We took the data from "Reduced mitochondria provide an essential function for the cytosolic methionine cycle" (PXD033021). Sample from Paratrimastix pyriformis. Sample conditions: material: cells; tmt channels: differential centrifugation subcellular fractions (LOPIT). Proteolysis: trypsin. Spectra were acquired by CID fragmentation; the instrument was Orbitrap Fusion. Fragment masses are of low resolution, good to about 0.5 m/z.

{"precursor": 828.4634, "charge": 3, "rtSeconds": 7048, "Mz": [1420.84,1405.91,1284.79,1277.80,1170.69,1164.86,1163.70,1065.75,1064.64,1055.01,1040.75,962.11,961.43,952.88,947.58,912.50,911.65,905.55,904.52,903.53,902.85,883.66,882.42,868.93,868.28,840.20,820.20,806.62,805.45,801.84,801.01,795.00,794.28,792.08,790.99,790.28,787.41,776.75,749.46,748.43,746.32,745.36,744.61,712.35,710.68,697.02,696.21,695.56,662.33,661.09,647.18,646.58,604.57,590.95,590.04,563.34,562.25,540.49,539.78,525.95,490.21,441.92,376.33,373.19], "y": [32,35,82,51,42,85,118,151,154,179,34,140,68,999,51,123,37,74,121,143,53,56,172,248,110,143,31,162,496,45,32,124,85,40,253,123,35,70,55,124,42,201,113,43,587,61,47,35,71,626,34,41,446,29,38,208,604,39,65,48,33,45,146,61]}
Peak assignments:
ion	m/z
y_1 +K(+229.16)	376.33
y_2 +W	562.25
y_4 +SV	748.43
y_5 +G	805.45
y_7 +C(+57.02)V	1064.64
y_8 +V	1163.70
y_10 +EI	1405.91
b_5	745.36
b_6 +H	882.42
b_6(2+)	441.92
b_7(2+) +P	490.21
b_8(2+) +V	539.78
b_9(2+) +E	604.57
b_10(2+) +I	661.09
b_11(2+) +V	710.68
b_12(2+) +C(+57.02)	790.28
b_13(2+) +V	840.20
b_14(2+) +G	868.93
b_17(2+) +SVW	1055.01
y_5-H2O	787.41
y_2 isotope	563.34
b_5 isotope	746.32
y_4 isotope	749.46
y_5 isotope	806.62
y_8 isotope	1164.86
Ranking: {"(+229.16)-ATLTEHPVEIVC(+57.02)VGSVWK(+229.16)": 0.99}
Mass error: +1.0 ppm | Share of listed intensity explained: 58% | Bonds covered: 12 of 17 | Taxon: Paratrimastix pyriformis | Observed mass: 2482.368 Da | Order not fixed by the main ion series: A1-E5, S15-V16